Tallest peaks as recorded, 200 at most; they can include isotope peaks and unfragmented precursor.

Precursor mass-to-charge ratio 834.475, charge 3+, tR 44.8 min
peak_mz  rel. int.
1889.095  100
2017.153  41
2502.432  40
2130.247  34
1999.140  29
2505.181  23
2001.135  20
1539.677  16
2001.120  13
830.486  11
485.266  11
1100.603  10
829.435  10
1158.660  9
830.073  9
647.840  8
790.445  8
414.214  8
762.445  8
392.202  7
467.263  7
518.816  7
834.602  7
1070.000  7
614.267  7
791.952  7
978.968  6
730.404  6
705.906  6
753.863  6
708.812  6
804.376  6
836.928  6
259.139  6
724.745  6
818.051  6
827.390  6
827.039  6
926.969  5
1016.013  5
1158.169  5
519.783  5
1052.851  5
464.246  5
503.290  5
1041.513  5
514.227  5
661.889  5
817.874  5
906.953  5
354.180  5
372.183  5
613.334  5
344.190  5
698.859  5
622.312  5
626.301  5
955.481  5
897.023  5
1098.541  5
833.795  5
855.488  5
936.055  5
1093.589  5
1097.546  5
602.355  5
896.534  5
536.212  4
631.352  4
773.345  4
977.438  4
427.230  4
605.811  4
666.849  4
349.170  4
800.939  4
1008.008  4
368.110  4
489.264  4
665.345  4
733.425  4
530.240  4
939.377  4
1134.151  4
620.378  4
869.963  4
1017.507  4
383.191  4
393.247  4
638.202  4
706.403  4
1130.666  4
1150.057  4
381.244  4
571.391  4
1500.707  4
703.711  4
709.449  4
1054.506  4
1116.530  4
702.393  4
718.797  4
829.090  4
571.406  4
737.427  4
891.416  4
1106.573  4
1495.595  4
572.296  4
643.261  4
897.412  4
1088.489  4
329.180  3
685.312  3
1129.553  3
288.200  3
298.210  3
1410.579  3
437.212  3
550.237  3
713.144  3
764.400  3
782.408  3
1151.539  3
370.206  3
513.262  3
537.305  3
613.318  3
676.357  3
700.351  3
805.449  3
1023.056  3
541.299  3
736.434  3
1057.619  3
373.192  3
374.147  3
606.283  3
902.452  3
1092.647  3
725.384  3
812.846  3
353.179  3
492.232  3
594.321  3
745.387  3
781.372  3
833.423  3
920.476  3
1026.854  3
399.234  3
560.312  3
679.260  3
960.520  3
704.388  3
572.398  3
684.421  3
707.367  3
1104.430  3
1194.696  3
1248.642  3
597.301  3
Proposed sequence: SVGQIQPLVGLSQSALSQHLAVLR
Estimated confidence: highly likely
Molecular formula: C110H189N33O33; Theoretical neutral mass: 2500.4126 Da; Intensity explained: 31%; Backbone bonds with an ion: 12 of 23; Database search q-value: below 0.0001; Residues whose order the peaks leave open: S1-V2, G3-Q4, L8-V9, G10-L11, S14-A15, L16-H19, L20-V22, L23-R24
Identified fragments: y2 at 288.200; y5 at 571.391; y9^2 at 518.816; y11 at 1194.696; y12^2 at 661.889; y15^2 at 790.445; y17^2 at 896.534; y18 at 1889.095; y19 at 2017.153; y20 at 2130.247; y22^2 at 1158.169; b4 at 372.183; b5 at 485.266; b6 at 613.334; b11 at 1092.647; y18-H2O^2 at 936.055; y19-H2O at 1999.140; b4-H2O at 354.180; b5-H2O at 467.263; b8-H2O at 805.449; a4 at 344.190; internal-LSQ at 329.180; internal-QIQ at 370.206; internal-GQIQ at 427.230; y5 13C at 572.398

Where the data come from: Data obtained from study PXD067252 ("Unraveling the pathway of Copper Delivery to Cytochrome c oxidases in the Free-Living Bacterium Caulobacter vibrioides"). The origin of the sample is Caulobacter vibrioides NA1000. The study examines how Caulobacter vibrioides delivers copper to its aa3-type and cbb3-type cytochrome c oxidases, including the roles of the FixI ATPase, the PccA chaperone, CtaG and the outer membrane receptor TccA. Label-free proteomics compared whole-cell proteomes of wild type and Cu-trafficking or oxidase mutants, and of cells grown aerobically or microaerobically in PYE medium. Recorded for this sample: strain: NA1000; material: whole cells. The protease used was trypsin. The measurements were made on timsTOF Pro.